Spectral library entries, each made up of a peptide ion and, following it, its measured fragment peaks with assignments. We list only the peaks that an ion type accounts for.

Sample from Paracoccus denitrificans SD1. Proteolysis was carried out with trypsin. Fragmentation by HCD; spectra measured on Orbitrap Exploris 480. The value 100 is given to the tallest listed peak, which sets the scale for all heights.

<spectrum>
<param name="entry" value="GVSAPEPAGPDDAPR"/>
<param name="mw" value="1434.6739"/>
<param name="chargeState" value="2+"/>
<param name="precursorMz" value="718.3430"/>
<mz>129.102 157.097 159.076 169.097 175.120 199.108 226.118 227.102 244.129 272.171 284.121 287.169 297.155 298.137 315.166 343.209 385.169 395.190 448.217 458.236 523.251 541.258 552.261 553.227 561.264 596.782 670.314 709.351 727.337 798.372 895.426 1024.470 1121.522 1192.555 1279.599</mz>
<h>18 22 3 6 4 15 49 32 23 5 3 4 32 3 8 17 3 3 71 8 4 3 3 3 33 6 8 3 17 7 95 8 100 3 5</h>
<ann>"a2" "b2" "internal-SA" "internal-AP" "y1" "internal-PE-CO" "b3-H2O" "internal-PE" "b3" "y2" "internal-DAP" "a4" "b4-H2O" "internal-APE" "b4" "y3" "internal-SAPE" "internal-APEP" "y9++" "y4" "b6-H2O" "b6" "y11-H2O++" "internal-PAGPDD" "y11++" "y12++" "y6" "b8" "y7" "y8" "y9" "y10" "y11" "y12" "y13"</ann>
</spectrum>
Confidence in the match: firm, 99%

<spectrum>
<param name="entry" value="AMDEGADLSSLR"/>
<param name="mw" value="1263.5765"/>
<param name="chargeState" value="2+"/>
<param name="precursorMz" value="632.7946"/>
<mz>102.056 104.053 173.129 175.090 175.118 187.071 201.123 203.085 217.082 229.118 245.077 247.074 302.098 318.111 373.135 375.233 376.117 419.159 447.153 462.266 575.350 690.378 761.416 818.436 929.464 947.478 1045.480 1062.505</mz>
<h>3 12 13 100 17 6 10 37 15 6 24 13 15 32 6 15 2 3 3 25 31 37 21 98 6 39 6 89</h>
<ann>"immonium E" "immonium M" "internal-LS-CO" "a2" "y1" "internal-EG" "internal-LS" "b2" "internal-DE-CO" "internal-DL" "internal-DE" "internal-MD" "internal-DEG" "b3" "internal-DEGA" "y3" "internal-MDE" "a4" "b4" "y4" "y5" "y6" "y7" "y8" "y9-H2O" "y9" "y10-NH3" "y10"</ann>
</spectrum>
Confidence in the match: firm, 99%

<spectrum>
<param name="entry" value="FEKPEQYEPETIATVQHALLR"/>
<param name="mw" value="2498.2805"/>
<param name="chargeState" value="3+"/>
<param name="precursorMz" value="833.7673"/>
<mz>175.118 227.102 249.122 277.117 288.202 305.194 310.138 328.149 355.161 469.280 472.322 504.797 518.225 609.383 647.268 724.916 737.445 741.726 828.089 836.521 904.414 922.440 926.479 937.560 1008.595 1039.535 1048.043 1051.474 1121.691 1222.722 1277.562 1360.602 1378.603 1448.825 1577.839</mz>
<h>38 41 26 26 8 18 29 25 34 21 26 19 9 57 43 40 73 24 27 37 9 18 9 84 100 15 65 65 29 20 8 9 20 84 7</h>
<ann>"y1" "internal-PE" "a2" "b2" "y2" "y5++" "internal-PET-H2O" "internal-PET" "internal-PEQ" "y8++" "y4" "y9++" "internal-PEQY" "y5" "internal-PEQYE" "y13++" "y6" "y19+++" "prec-NH3+++" "y7" "b7-H2O" "b7" "y16-NH3++" "y8" "y9" "y18-NH3++" "y18++" "b8" "y10" "y11" "b10" "b11-H2O" "b11" "y13" "y14"</ann>
</spectrum>
Confidence in the match: firm, 99%